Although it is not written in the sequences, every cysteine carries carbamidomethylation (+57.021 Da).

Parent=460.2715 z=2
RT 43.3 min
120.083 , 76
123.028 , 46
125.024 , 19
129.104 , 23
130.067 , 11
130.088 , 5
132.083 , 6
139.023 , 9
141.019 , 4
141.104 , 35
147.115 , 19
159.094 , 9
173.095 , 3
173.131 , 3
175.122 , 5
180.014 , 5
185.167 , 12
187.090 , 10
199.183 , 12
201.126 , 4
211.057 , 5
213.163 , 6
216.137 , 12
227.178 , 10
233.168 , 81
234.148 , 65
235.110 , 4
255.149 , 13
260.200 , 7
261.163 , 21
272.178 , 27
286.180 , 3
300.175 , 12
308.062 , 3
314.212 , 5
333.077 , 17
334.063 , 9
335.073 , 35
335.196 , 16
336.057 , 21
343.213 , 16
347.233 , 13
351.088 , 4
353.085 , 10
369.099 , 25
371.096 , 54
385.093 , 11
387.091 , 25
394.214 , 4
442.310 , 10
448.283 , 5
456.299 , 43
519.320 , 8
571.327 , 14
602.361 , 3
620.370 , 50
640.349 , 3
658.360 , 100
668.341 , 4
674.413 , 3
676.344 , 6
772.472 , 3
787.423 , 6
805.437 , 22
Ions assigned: y_1 +K (147.115), y_2 +S (234.148), y_3 +T (335.196), y_4 +I (448.283), y_5 +A (519.320), y_6 +T (620.370), b_2 +LW (300.175), y_1-18 (129.104), y_1-17 (130.088), y_2-18 (216.137), y_6-18 (602.361), a_2 (272.178), int TAI (286.180), imm W (159.094)
Ranking:
1) LWTAITSK: 0.99
Molecular formula: C43H70N10O12 | Calculated monoisotopic mass: 918.5175 Da | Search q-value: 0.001 | Protein: VOC family protein (RAK27_11025, A0AAW9K679) | Species: Carnobacterium maltaromaticum | Neutral mass: 918.528 Da | Order not shown by the fragments: L1-W2
Looks chimeric with: LFSDIAPR [z=2] - y_1 (175.122), b_2 (261.163), y_3 (343.213), y_4 (456.299), y_5 (571.327), y_6 (658.360), y_7 (805.437)

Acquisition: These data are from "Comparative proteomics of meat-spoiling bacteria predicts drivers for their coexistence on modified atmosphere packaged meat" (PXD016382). Experimental condition: material: bacterial cells; medium: meat simulation medium; time: exponential growth phase. Proteins were digested with trypsin. Fragment spectra were generated by HCD and measured on Q Exactive HF-X.